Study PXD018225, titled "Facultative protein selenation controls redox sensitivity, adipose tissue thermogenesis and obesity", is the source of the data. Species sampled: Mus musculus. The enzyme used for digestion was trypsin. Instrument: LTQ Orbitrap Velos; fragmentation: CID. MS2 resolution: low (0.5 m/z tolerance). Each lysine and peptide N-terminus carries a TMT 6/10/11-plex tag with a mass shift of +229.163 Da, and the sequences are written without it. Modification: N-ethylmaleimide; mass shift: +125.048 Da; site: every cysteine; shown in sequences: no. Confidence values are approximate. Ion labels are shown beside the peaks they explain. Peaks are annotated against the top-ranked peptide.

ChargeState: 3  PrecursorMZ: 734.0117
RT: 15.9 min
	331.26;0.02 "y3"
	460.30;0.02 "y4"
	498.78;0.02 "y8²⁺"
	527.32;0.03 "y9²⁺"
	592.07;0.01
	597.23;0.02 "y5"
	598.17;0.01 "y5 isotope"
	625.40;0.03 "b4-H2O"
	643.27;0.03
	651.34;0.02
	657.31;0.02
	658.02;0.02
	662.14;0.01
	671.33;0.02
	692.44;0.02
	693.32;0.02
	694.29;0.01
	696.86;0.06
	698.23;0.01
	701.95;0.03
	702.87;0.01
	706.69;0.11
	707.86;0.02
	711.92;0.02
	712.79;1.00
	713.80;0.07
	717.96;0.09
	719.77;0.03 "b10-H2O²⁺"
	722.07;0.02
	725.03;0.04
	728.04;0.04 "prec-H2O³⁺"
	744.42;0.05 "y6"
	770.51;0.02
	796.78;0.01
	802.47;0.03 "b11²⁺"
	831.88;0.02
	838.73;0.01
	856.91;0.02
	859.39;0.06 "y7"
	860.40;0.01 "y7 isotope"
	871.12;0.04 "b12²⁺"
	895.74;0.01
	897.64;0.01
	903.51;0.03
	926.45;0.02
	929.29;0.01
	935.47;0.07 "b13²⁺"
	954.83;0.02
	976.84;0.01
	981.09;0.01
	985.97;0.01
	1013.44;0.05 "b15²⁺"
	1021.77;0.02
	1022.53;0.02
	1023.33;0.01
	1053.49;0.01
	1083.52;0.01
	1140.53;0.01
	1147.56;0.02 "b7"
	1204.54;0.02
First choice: ITQACM[Oxidation]EGHDFHEGVR
Match probability: 0.99
Theoretical neutral mass: 2199.0040 Da
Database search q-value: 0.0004
Protein: 3-hydroxyisobutyryl-CoA hydrolase, mitochondrial (Hibch, Q8QZS1)
Observed mass: 2199.013 Da